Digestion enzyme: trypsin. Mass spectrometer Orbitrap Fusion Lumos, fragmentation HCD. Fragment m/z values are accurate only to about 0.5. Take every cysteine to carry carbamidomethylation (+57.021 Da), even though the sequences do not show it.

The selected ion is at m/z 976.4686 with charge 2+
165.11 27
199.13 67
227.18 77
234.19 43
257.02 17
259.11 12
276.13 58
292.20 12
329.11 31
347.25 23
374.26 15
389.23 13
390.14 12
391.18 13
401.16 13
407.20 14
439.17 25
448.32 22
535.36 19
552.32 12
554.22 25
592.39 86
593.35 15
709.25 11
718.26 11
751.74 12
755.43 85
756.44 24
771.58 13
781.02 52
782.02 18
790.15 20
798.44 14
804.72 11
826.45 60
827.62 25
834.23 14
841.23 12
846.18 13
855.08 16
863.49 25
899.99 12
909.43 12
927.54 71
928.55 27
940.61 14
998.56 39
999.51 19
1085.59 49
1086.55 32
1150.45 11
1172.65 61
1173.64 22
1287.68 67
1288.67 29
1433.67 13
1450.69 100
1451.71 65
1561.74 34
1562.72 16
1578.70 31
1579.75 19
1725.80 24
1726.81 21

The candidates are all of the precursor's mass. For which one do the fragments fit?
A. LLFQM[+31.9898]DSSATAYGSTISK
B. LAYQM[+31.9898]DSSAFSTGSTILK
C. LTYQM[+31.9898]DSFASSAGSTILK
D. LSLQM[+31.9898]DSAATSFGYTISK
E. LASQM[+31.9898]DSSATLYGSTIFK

A, LLFQM[+31.9898]DSSATAYGSTISK.

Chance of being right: 90%
Fragment assignments: y2+ = 234.19, y3+ = 347.25, y4+ = 448.32, y5+ = 535.36, y6+ = 592.39, y7+ = 755.43, y8+ = 826.45, y9+ = 927.54, y10+ = 998.56, y11+ = 1085.59, y12+ = 1172.65, y13+ = 1287.68, y14+ = 1450.69, y15+ = 1578.70, y15++ = 790.15, y16+ = 1725.80, y16++ = 863.49, b2+ = 227.18, b3+ = 374.26, y9-H2O+ = 909.43, y14-NH3+ = 1433.67, y15-NH3+ = 1561.74, y15-H2O++ = 781.02, a2+ = 199.13, y6+ isotope = 593.35, y7+ isotope = 756.44, y8+ isotope = 827.62, y9+ isotope = 928.55, y10+ isotope = 999.51, y11+ isotope = 1086.55, y12+ isotope = 1173.64, y13+ isotope = 1288.67, y14+ isotope = 1451.71, y15-NH3+ isotope = 1562.72, y15+ isotope = 1579.75, y16+ isotope = 1726.81